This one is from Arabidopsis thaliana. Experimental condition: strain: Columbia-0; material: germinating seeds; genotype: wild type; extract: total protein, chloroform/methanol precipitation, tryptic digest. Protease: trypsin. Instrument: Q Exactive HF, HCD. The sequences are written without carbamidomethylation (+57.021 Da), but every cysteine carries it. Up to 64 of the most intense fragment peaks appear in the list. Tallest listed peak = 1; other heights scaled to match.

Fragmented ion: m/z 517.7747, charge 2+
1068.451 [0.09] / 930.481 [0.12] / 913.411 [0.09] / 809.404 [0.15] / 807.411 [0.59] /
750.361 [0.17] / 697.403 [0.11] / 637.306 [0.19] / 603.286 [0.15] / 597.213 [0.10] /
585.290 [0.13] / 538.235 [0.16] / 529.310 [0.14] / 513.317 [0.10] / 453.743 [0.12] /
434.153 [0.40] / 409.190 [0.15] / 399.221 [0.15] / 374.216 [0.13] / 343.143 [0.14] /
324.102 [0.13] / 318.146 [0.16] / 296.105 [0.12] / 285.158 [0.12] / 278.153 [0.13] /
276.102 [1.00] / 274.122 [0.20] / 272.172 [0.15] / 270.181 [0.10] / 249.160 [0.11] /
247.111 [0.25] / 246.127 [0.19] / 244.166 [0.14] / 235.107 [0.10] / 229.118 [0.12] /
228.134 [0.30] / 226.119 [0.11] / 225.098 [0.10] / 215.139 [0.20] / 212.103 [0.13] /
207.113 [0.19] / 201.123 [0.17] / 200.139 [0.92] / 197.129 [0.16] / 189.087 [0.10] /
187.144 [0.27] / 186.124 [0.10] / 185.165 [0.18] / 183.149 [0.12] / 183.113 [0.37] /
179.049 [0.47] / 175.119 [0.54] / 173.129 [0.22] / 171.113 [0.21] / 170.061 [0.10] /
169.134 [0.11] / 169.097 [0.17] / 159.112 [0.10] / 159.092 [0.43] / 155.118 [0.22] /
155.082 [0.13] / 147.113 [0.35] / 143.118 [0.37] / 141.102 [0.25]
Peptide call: NLGLVEMMK (99%)
Precursor neutral mass: 1033.535 Da
Residues whose order the peaks leave open: N1-L2
Ion assignments:
* 200.139 = a2
* 807.411 = y7
* 147.113 = y1
* 228.134 = b2
* 637.306 = y5
* 538.235 = y4
* 409.190 = y3
* 399.221 = internal GLVE
* 278.153 = y2
* 285.158 = b3
* 270.181 = internal GLV